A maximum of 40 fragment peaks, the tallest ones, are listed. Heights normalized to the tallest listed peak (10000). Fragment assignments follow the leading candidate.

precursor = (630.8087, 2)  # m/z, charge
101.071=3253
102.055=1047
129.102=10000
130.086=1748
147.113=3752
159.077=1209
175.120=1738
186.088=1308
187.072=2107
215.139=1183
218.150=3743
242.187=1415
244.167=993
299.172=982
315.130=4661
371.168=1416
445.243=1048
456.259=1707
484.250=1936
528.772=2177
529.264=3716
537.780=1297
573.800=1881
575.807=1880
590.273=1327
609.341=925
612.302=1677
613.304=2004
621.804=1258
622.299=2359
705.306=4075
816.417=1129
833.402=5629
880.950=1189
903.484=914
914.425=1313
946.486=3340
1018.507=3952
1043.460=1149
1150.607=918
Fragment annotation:
147.113	y(1) +K
218.150	y(2) +A
590.273	y(5) +NEE
705.306	y(6) +D
833.402	y(7) +K
946.486	y(8) +L
537.780	y(9)²⁺ +Q
187.072	b(2) +GE
315.130	b(3) +Q
914.425	b(8)
1043.460	b(9) +E
129.102	y(1)-H2O
130.086	y(1)-NH3
528.772	y(9)-H2O²⁺
529.264	y(9)-NH3²⁺
159.077	a(2)
621.804	precursor-H2O²⁺
622.299	precursor-NH3²⁺
242.187	int. LK
101.071	immonium Q
102.055	immonium E
Ranking:
1. GEQLKDNEEAK: almost certain
Mods: none
Monoisotopic mass: 1259.5994 Da
Mass error: +2.8 ppm
Share of listed intensity explained: 68%
Source protein: Phosphoribosylamine--glycine ligase (purD, Q6M079)
Taxon: Methanococcus maripaludis
Observed mass: 1259.603 Da
Termini: one end was not made by the enzyme
Stretches of unproven order: G1-E2, N7-E8

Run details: The study covers Nitratidesulfovibrio vulgaris str. Hildenborough and Methanococcus maripaludis S2. Sample conditions: treatment: monoculture; material: whole cells; medium: CCMA medium, anaerobic, 37 °C; time: stationary phase. Proteins were cut into peptides with trypsin. Data were collected with HCD fragmentation on Orbitrap Exploris 480.